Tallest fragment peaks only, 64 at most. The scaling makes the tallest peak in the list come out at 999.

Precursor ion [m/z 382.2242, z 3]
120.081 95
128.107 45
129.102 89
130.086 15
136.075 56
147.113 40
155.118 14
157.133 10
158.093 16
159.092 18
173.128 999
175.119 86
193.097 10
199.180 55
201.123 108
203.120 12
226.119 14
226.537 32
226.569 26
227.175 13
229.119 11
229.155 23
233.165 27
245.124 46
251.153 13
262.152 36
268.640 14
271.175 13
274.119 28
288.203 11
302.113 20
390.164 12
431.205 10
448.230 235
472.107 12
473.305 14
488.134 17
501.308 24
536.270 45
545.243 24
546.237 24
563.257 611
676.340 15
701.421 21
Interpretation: SIDKEVVNLK (prob. 0.90)
PTMs: none | Elemental formula: C50H89N13O17 | Precursor mass error: +0.7 ppm | Share of listed intensity explained: 42% | Bonds covered: 4 of 9 | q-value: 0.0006 | Taxon: Fervidobacterium changbaicum | Neutral mass: 1143.651 Da
Annotation: 173.128 (a2) | 201.123 (b2) | 129.102 (y1-H2O) | 147.113 (y1) | 701.421 (y6) | 130.086 (y1-NH3) | 473.305 (y4)

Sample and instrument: Sample species: Fervidobacterium changbaicum. Recorded for this sample: strain: CBS-1; genome: CP026721. Peptides were produced with trypsin as the protease. The measurements were made on Orbitrap Exploris 480.